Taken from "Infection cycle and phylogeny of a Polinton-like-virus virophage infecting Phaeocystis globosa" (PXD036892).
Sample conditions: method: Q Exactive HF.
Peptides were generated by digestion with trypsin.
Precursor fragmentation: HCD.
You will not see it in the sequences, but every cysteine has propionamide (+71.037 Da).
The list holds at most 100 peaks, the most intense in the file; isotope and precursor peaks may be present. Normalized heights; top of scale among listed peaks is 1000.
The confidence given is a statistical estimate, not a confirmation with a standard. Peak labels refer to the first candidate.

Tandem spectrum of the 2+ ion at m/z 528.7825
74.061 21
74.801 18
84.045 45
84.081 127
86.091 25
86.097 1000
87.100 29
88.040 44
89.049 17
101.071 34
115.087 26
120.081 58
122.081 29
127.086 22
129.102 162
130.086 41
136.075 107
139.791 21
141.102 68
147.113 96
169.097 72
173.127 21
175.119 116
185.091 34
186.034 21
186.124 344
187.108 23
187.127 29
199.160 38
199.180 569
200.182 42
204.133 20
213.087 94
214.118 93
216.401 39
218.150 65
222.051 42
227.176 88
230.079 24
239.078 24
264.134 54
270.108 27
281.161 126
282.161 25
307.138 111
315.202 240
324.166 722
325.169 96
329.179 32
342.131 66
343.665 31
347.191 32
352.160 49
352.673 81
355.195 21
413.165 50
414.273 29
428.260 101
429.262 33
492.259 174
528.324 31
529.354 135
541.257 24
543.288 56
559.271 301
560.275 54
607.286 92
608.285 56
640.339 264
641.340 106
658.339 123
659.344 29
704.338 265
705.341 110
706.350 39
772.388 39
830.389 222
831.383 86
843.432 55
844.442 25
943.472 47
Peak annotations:
147.113 y1 +K
218.150 y2 +A
347.191 y3 +E
559.271 y5 +PD
658.339 y6 +V
830.389 y8 +GD
943.472 y9 +L
227.176 b2 +LL
129.102 y1-H2O
130.086 y1-NH3
329.179 y3-H2O
541.257 y5-H2O
199.180 a2
185.091 internal-PD-CO
213.087 internal-PD
342.131 internal-PDE
413.165 internal-PDEA
84.045 E-H2O immonium
84.081 K-NH3 immonium
86.097 L/I immonium
88.040 D immonium
87.100 L/I immonium M+1
200.182 a2 M+1
560.275 y5 M+1
659.344 y6 M+1
Leading candidate: LLGDVPDEAK [0.99]
Mods: none | Formula: C46H77N11O17 | Bond coverage: 7 of 9 | Protein: protochlorophyllide reductase (PANT1444_LOCUS15645, A0A7S0HVC1) | Protein positions: 458-467